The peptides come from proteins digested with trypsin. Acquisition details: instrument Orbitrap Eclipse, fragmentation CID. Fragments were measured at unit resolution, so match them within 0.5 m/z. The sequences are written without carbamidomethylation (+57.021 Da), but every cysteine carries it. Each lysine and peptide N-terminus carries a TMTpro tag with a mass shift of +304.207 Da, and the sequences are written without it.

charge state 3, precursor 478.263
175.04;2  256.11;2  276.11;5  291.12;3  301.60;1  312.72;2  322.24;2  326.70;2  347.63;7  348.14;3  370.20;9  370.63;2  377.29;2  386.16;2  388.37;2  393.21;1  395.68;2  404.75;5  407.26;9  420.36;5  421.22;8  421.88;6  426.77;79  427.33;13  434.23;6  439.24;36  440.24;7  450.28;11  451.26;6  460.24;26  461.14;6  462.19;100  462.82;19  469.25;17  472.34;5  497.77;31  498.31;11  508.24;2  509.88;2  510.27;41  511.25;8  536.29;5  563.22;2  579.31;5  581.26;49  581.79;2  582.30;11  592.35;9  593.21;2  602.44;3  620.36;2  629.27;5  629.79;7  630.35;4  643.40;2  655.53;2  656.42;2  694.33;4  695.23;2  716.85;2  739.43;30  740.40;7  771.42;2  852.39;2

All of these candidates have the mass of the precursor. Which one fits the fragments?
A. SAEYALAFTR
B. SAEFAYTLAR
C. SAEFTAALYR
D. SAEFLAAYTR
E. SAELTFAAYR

D (SAEFLAAYTR).

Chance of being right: 0.99
Identified fragments: 462.19 is b6^2+ | 426.77 is b5^2+ | 581.26 is y5 | 510.27 is y4 | 439.24 is y3 | 497.77 is b7^2+ | 739.43 is b4 | 370.20 is b4^2+ | 592.35 is b3 | 511.25 is y4 iso1 | 440.24 is y3 iso1 | 347.63 is y6^2+ | 740.40 is b4 iso1 | 629.79 is b9^2+ | 276.11 is y2 | 579.31 is b8^2+ | 694.33 is y6 | 291.12 is y5^2+ | 852.39 is b5 | 695.23 is y6 iso1 | 175.04 is y1 | 593.21 is b3 iso1